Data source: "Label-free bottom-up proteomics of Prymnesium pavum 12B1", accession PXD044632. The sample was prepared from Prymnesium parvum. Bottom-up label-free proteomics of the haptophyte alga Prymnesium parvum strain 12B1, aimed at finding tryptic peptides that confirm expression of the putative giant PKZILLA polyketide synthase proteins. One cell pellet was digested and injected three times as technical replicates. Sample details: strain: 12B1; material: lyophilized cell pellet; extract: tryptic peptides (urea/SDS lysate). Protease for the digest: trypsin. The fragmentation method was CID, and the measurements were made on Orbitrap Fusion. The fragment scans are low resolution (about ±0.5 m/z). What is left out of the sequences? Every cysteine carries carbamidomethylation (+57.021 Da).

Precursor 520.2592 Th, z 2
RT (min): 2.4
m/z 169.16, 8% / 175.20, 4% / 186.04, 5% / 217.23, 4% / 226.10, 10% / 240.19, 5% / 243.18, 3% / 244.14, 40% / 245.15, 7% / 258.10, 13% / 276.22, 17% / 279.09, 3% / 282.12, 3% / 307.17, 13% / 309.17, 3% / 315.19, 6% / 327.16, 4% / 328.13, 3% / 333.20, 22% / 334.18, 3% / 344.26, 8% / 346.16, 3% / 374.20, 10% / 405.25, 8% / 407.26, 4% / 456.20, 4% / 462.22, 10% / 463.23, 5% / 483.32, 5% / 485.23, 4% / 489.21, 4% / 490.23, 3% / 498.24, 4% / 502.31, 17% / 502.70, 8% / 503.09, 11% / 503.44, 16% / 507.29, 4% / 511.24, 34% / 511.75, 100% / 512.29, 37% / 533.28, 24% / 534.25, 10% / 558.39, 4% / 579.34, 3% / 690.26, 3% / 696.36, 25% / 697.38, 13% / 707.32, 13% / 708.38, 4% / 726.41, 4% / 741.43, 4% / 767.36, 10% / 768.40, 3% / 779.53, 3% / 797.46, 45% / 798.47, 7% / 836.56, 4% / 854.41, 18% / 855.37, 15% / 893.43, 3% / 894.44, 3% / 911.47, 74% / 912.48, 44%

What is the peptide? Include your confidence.
KGSAYAEASR
Confidence: firm, 99%
Close rivals: n/a

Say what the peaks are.
b2-NH3 169.16 | y1 175.20 | b2 186.04 | y2-H2O 244.14 | y5-H2O^2+ 258.10 | y3-H2O 315.19 | b4-NH3 327.16 | y3 333.20 | b4 344.26 | y9^2+ 456.20 | y4 462.22 | b5-H2O 489.21 | b5 507.29 | precursor-H2O^2+ 511.75 | y5 533.28 | y5 13C 534.25 | b7-NH3 690.26 | y6 696.36 | y6 13C 697.38 | b7 707.32 | b7 13C 708.38 | y7 767.36 | y7 13C 768.40 | y8 854.41 | y9-H2O 893.43 | y9 911.47 | y9 13C 912.48

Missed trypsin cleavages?
Count: 1. Location: after K1.